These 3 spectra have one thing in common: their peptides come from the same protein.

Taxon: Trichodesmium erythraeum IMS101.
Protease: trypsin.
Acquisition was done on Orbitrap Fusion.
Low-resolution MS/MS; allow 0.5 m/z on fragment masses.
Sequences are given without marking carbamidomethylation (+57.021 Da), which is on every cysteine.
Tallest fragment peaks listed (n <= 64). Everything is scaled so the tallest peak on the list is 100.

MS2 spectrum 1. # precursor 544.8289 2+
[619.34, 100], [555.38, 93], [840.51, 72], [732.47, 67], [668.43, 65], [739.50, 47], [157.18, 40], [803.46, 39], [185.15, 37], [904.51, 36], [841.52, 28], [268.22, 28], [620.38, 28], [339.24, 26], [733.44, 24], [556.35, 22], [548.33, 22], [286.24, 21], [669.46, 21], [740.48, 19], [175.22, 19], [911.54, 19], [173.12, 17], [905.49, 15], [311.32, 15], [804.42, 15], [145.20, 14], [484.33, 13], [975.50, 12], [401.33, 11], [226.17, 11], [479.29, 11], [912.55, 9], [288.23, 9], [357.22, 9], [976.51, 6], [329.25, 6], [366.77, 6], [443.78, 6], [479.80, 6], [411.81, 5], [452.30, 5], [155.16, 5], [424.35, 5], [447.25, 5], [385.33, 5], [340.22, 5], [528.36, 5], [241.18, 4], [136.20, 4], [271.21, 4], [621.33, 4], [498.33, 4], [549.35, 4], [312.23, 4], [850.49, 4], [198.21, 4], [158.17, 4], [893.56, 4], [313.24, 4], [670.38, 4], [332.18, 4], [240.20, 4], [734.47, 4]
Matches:
1. LATAIAM(ox)IIR, almost certain
Assignments: {"y1+": 175.22, "y2+": 288.23, "y3+": 401.33, "y4+": 548.33, "y5+": 619.34, "y6+": 732.47, "y6++": 366.77, "y7+": 803.46, "y8+": 904.51, "y9+": 975.50, "b2+": 185.15, "b3+": 286.24, "b4+": 357.22, "y2-NH3+": 271.21, "y9-H2O++": 479.29, "b3-H2O+": 268.22, "b4-H2O+": 339.24, "b5-H2O+": 452.30, "a2+": 157.18, "a4+": 329.25, "y4+ iso1": 549.35, "y5+ iso1": 620.38, "y6+ iso1": 733.44, "y7+ iso1": 804.42, "y8+ iso1": 905.49, "y9+ iso1": 976.51}

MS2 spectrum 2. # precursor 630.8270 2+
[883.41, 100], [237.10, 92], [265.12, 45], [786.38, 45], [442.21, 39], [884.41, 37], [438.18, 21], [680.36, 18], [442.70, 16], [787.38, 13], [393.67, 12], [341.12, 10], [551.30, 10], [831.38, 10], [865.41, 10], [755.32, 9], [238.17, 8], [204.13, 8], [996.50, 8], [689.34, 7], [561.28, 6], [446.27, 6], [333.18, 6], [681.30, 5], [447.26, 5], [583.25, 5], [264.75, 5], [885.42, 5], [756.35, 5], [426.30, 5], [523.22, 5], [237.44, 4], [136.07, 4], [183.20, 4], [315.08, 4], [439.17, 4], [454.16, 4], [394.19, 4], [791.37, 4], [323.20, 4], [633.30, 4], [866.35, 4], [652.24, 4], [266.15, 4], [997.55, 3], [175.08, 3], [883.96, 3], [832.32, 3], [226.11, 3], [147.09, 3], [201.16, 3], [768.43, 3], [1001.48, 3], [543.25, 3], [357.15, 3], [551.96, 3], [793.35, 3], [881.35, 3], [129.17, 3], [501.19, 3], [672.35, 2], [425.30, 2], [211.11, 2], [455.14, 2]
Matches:
1. TYLPPQDIEGK, almost certain
Assignments: {"y1+": 147.09, "y2+": 204.13, "y3+": 333.18, "y4+": 446.27, "y5+": 561.28, "y6+": 689.34, "y7+": 786.38, "y7++": 393.67, "y8+": 883.41, "y8++": 442.21, "y9+": 996.50, "b2+": 265.12, "y1-H2O+": 129.17, "y3-H2O+": 315.08, "y5-H2O+": 543.25, "y7-H2O+": 768.43, "y8-H2O+": 865.41, "a2+": 237.10, "immonium Y": 136.07, "y7+ iso1": 787.38, "y9+ iso1": 997.55}

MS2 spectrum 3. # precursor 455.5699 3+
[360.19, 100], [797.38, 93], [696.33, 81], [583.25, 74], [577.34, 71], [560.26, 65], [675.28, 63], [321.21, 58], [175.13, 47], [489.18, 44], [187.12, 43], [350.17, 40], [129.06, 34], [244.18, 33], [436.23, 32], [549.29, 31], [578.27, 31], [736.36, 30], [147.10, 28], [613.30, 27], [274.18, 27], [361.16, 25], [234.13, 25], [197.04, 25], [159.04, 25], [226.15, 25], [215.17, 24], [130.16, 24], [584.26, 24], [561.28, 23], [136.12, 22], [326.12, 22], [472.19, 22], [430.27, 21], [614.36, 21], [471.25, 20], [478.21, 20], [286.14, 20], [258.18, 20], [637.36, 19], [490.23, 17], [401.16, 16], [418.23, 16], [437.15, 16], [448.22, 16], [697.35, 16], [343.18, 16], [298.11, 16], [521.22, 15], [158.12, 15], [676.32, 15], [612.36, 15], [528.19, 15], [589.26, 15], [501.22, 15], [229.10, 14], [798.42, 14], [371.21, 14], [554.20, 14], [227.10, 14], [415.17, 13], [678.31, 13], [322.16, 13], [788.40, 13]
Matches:
1. KWYVIDAEGQR, almost certain
Assignments: {"y1+": 175.13, "y3+": 360.19, "y4+": 489.18, "y5+": 560.26, "y6+": 675.28, "y7+": 788.40, "b3+": 478.21, "b4+": 577.34, "y2-NH3+": 286.14, "y3-NH3+": 343.18, "y4-H2O+": 471.25, "y4-NH3+": 472.19, "b2-NH3+": 298.11, "y1-NH3+ or b2++": 158.12, "immonium Y": 136.12, "immonium W": 159.04, "y3+ iso1": 361.16, "y4+ iso1": 490.23, "y5+ iso1": 561.28, "b4+ iso1": 578.27, "y6+ iso1": 676.32}

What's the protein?
Large ribosomal subunit protein uL13 (rplM, Q110D4).

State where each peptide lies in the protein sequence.
TYLPPQDIEGK (4-14), KWYVIDAEGQR (15-25), LATAIAMIIR (29-38).

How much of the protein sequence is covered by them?
The coverage comes to 32 of 151 residues, or 21%.